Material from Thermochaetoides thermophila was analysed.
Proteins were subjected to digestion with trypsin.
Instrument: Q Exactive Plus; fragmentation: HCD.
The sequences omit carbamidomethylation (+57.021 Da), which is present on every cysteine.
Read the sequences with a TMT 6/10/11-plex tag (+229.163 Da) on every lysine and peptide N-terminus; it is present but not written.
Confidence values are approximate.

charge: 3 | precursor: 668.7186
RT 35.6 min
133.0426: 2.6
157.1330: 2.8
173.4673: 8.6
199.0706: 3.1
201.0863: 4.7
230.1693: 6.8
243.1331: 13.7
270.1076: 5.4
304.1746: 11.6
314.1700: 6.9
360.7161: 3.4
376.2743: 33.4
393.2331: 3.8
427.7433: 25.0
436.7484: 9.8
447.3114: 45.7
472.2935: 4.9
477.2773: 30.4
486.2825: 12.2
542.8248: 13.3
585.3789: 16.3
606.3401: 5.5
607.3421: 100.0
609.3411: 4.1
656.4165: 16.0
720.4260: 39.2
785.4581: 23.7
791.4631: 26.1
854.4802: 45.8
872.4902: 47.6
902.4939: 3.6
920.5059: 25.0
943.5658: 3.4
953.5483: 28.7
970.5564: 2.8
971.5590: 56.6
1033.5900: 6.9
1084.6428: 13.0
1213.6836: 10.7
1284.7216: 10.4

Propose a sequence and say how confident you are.
ELLAESVIEAICAK
How sure: 99%
Other candidates: none

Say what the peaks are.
[(376.2743, "y1"), (447.3114, "y2"), (607.3421, "y3"), (304.1746, "y3^2+"), (720.4260, "y4"), (360.7161, "y4^2+"), (791.4631, "y5"), (920.5059, "y6"), (1033.5900, "y7"), (472.2935, "b2"), (585.3789, "b3"), (656.4165, "b4"), (785.4581, "b5"), (872.4902, "b6"), (971.5590, "b7"), (1084.6428, "b8"), (1213.6836, "b9"), (1284.7216, "b10"), (902.4939, "y6-H2O"), (854.4802, "b6-H2O"), (953.5483, "b7-H2O"), (943.5658, "a7"), (201.0863, "int AE"), (243.1331, "int IE"), (314.1700, "int LAE"), (133.0426, "immonium C(cam)"), (230.1693, "whole tag")]

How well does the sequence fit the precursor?
Theoretical m/z 668.7199; mass error -1.9 ppm.

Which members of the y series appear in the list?
y1, y2, y3, y4, y5, y6 and y7.

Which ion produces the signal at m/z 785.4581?
m/z 785.4581 is identified as b5, representing the first 5 residues (ELLAE), charge 1+.

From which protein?
Serine/threonine-protein phosphatase (CTHT_0036920, G0S7N1, Chaetomium thermophilum), residues 21 to 34.